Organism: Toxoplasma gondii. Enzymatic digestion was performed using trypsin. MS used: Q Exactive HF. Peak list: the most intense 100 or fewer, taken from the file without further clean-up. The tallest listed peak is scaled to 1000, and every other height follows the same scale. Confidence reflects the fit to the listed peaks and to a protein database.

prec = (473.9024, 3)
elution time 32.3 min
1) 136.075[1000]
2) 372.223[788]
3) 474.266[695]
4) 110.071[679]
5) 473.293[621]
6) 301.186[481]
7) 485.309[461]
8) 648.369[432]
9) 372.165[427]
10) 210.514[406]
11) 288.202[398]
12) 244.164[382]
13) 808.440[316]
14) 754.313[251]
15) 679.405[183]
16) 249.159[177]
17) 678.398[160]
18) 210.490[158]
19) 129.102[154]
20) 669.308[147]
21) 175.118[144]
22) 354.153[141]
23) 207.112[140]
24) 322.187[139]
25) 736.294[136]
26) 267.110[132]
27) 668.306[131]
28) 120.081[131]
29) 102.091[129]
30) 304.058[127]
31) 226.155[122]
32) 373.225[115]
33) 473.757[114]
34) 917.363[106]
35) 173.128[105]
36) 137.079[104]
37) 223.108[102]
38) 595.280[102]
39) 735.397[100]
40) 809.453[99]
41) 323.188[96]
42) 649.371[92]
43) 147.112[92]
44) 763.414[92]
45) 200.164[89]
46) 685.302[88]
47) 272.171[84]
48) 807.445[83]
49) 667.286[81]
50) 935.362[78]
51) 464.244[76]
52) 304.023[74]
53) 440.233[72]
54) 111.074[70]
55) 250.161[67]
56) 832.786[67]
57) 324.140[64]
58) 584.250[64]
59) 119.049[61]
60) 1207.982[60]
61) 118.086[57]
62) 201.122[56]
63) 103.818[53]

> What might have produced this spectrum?
SFHPDTSYIAGPK
ID confidence: 99%

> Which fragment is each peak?
Imm-H at 110.07, Imm-H iso1 at 111.07, Imm-F at 120.08, y1-H2O at 129.10, Imm-Y at 136.08, Imm-Y iso1 at 137.08, y1 at 147.11, a2 at 207.11, y2-H2O at 226.16, y2 at 244.16, y3 at 301.19, b3-H2O at 354.15, b3 at 372.17, y4 at 372.22, y4 iso1 at 373.23, y5 at 485.31, b5 at 584.25, y6 at 648.37, y6 iso1 at 649.37, b6-H2O at 667.29, y7 at 735.40, b7-H2O at 754.31

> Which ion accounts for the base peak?
What appears at m/z 136.075 is Imm-Y, namely the immonium ion of tyrosine.

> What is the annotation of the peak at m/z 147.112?
mz=147.112; ion=y1; description=the last residue (K), charge 1+

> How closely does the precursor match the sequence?
Theoretical m/z = 473.9016, thus error = +1.6 ppm.

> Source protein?
Microneme protein MIC17A (MIC17A, S8GIC9), residues 187 to 199.